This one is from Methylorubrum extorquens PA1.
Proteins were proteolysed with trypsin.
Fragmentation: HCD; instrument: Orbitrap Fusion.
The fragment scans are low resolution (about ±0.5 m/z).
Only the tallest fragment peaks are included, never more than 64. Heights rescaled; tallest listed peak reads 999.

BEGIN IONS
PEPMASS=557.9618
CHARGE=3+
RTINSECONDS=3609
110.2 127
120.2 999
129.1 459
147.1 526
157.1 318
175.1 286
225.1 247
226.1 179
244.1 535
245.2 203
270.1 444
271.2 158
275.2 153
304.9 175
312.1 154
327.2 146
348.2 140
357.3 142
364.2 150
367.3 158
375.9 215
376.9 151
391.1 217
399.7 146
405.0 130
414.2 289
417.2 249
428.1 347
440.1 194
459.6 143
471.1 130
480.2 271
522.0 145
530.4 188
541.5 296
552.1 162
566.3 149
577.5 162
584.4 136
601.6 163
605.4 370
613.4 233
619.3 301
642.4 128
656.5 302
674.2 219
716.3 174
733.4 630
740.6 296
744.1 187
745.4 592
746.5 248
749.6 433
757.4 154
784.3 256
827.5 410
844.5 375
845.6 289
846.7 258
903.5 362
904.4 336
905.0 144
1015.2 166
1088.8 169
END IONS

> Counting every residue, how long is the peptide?
The peptide has 16 residues.

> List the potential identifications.
SSNTGHALFTDIALPK
Confidence in the match: 99%
Other possibilities: none close

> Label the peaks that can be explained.
110.2 Imm-H; 120.2 Imm-F; 129.1 y1-H2O; 147.1 y1; 157.1 b2-H2O; 175.1 b2; 244.1 y2; 357.3 y3; 428.1 y4; 541.5 y5; 552.1 p-H2O^3; 566.3 b11^2; 613.4 y11^2; 656.5 y6; 749.6 y14^2; 757.4 y7; 1088.8 y10